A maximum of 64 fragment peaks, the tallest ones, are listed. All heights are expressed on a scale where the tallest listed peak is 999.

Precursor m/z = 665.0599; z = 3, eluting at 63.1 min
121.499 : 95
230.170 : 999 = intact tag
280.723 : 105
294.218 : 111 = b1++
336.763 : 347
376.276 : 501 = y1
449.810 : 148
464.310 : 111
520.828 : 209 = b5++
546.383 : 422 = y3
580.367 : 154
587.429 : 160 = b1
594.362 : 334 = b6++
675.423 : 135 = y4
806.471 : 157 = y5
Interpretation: [TMT6plex]-K[TMT6plex]LPENFMEGLK[TMT6plex] (0.99)
Modifications: a TMT 6/10/11-plex tag on the N-terminus, a TMT 6/10/11-plex tag on K1 and a TMT 6/10/11-plex tag on K11
Elemental formula: C83[13C]12H156N17[15N]3O23S
Monoisotopic mass: 1992.1687 Da
Mass error: -5.4 ppm
Matched intensity: 76%
Taxon: Danio rerio
Residues whose order the peaks leave open: L2-N5, G9-L10

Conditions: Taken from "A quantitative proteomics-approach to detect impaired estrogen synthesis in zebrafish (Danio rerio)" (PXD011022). Taxonomy: Danio rerio. Conditions of this sample: material: testis; time: 21 days exposure. The digesting enzyme was trypsin. Source instrument: Q Exactive.